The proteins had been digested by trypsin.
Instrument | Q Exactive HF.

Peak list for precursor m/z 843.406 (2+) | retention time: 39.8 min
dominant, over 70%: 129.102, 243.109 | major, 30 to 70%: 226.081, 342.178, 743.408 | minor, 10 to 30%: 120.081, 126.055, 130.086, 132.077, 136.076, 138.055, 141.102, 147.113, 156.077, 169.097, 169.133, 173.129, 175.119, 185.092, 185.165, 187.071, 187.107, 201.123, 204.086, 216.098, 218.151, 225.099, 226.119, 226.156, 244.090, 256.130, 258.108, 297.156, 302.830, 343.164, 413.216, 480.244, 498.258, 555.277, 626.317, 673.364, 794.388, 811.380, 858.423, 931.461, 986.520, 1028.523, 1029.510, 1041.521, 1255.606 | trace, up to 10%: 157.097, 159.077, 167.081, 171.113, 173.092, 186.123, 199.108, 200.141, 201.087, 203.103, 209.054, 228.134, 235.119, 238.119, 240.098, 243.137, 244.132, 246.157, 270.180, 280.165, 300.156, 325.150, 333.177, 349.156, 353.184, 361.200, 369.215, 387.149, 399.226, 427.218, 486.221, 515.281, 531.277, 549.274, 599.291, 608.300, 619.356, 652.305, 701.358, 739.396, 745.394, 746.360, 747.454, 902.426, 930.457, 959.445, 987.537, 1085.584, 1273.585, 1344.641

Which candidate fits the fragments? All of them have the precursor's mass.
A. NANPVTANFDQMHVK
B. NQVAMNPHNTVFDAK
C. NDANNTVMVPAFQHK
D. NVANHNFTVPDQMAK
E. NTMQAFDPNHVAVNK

The answer is B.

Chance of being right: 0.99
Annotation:
* 120.081 = immonium F
* 129.102 = y1-H2O
* 130.086 = y1-NH3
* 147.113 = y1
* 200.141 = y2-H2O
* 201.123 = y2-NH3
* 218.151 = y2
* 225.099 = b2-H2O
* 226.081 = b2-NH3
* 243.109 = b2
* 325.150 = b3-NH3
* 333.177 = y3
* 342.178 = b3
* 413.216 = b4
* 480.244 = y4
* 931.461 = y8
* 1028.523 = y9
* 1255.606 = y11-H2O
* 1273.585 = y11
* 1344.641 = y12